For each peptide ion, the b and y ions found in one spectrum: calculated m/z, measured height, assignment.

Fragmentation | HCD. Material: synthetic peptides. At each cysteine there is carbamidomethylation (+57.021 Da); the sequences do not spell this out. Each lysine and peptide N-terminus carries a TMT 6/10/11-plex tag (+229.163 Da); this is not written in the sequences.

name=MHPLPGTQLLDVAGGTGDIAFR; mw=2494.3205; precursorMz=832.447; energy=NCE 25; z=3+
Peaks
1) 175.1190 | 30 "y1"
2) 322.1874 | 20 "y2"
3) 354.7068 | 20 "b4²⁺"
4) 361.2107 | 20 "b1"
5) 393.2245 | 30 "y3"
6) 482.2678 | 10 "b7²⁺"
7) 498.2696 | 110 "b2"
8) 506.3085 | 50 "y4"
9) 546.2971 | 230 "b8²⁺"
10) 602.8391 | 460 "b9²⁺"
11) 621.3355 | 10 "y5"
12) 659.3812 | 240 "b10²⁺"
13) 678.3569 | 90 "y6"
14) 702.8777 | 50 "y14²⁺"
15) 708.4064 | 420 "b4"
16) 716.8947 | 999 "b11²⁺"
17) 766.4288 | 460 "b12²⁺"
18) 801.9474 | 320 "b13²⁺"
19) 805.4592 | 10 "b5"
20) 830.4581 | 80 "b14²⁺"
21) 836.4261 | 130 "y8"
22) 858.9689 | 40 "b15²⁺"
23) 893.4476 | 539 "y9"
24) 894.4680 | 340 "y18²⁺"
25) 909.4927 | 50 "b16²⁺"
26) 963.5283 | 30 "b7"
27) 964.4847 | 500 "y10"
28) 995.5169 | 30 "b18²⁺"
29) 999.5364 | 10 "y20²⁺"
30) 1052.0590 | 20 "b19²⁺"
31) 1063.5531 | 130 "y11"
32) 1087.5775 | 20 "b20²⁺"
33) 1091.5869 | 20 "b8"
34) 1161.1117 | 20 "b21²⁺"
35) 1178.5801 | 270 "y12"
36) 1204.6710 | 20 "b9"
37) 1291.6641 | 110 "y13"
38) 1404.7482 | 20 "y14"
39) 1432.7820 | 10 "b11"

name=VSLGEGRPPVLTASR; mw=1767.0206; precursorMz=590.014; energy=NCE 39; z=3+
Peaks
1) 175.1190 | 705 "y1"
2) 262.1510 | 59 "y2"
3) 329.2386 | 353 "b1"
4) 333.1881 | 59 "y3"
5) 372.2242 | 118 "y7²⁺"
6) 416.2707 | 353 "b2"
7) 420.7505 | 470 "y8²⁺"
8) 434.2358 | 176 "y4"
9) 464.7743 | 881 "b7²⁺"
10) 527.3118 | 588 "y10²⁺"
11) 529.3547 | 235 "b3"
12) 547.3198 | 235 "y5"
13) 586.3762 | 294 "b4"
14) 611.3613 | 235 "b10²⁺"
15) 646.3882 | 59 "y6"
16) 667.9033 | 118 "b11²⁺"
17) 715.4188 | 411 "b5"
18) 718.4271 | 118 "b12²⁺"
19) 720.4019 | 176 "y14²⁺"
20) 743.4410 | 353 "y7"
21) 753.9457 | 59 "b13²⁺"
22) 772.4402 | 176 "b6"
23) 797.4617 | 176 "b14²⁺"
24) 840.4938 | 999 "y8"

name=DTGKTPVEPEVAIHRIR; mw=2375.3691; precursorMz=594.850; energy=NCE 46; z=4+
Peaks
1) 175.1190 | 999 "y1"
2) 288.2030 | 138 "y2"
3) 345.1971 | 172 "b1"
4) 430.7657 | 138 "b4²⁺"
5) 432.7800 | 103 "y7²⁺"
6) 446.2448 | 69 "b2"
7) 481.2896 | 276 "b5²⁺"
8) 545.8276 | 103 "y9²⁺"
9) 579.3502 | 138 "b7²⁺"
10) 581.3630 | 69 "y4"
11) 643.8715 | 172 "b8²⁺"
12) 644.3845 | 172 "y15³⁺"
13) 756.9191 | 69 "b10²⁺"

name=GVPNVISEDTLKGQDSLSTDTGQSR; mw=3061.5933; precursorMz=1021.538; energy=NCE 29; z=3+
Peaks
1) 175.1190 | 228 "y1"
2) 287.1917 | 342 "b1"
3) 386.2601 | 999 "b2"
4) 447.2310 | 86 "y4"
5) 548.2787 | 913 "y5"
6) 597.3558 | 114 "b4"
7) 663.3057 | 57 "y6"
8) 696.4242 | 171 "b5"
9) 764.3533 | 86 "y7"
10) 809.5082 | 171 "b6"
11) 851.3854 | 114 "y8"
12) 854.9368 | 143 "y14²⁺"
13) 856.5034 | 314 "b12²⁺"
14) 911.4788 | 86 "y15²⁺"
15) 949.0434 | 114 "b14²⁺"
16) 962.0027 | 657 "y16²⁺"
17) 964.4694 | 86 "y9"
18) 1006.5569 | 685 "b15²⁺"
19) 1019.5161 | 114 "y17²⁺"
20) 1051.5015 | 542 "y10"
21) 1106.6149 | 114 "b17²⁺"
22) 1127.5535 | 228 "y19²⁺"
23) 1140.6099 | 342 "b9"
24) 1166.5284 | 114 "y11"
25) 1184.0955 | 171 "y20²⁺"
26) 1200.6548 | 114 "b19²⁺"
27) 1258.1682 | 485 "b20²⁺"
28) 1339.1775 | 742 "y23²⁺"
29) 1351.6084 | 342 "y13"
30) 1444.7480 | 228 "b24²⁺"

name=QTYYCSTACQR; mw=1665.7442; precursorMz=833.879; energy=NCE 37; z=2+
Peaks
1) 175.1190 | 999 "y1"
2) 303.1775 | 230 "y2"
3) 358.2288 | 979 "b1"
4) 459.2765 | 390 "b2"
5) 534.2453 | 210 "y4"
6) 622.3398 | 490 "b3"
7) 635.2930 | 150 "y5"
8) 722.3250 | 160 "y6"
9) 785.4031 | 599 "b4"
10) 882.3557 | 340 "y7"
11) 945.4338 | 250 "b5"
12) 1032.4658 | 210 "b6"
13) 1045.4189 | 350 "y8"
14) 1133.5134 | 220 "b7"
15) 1204.5505 | 190 "b8"
16) 1208.4823 | 430 "y9"
17) 1309.5300 | 799 "y10"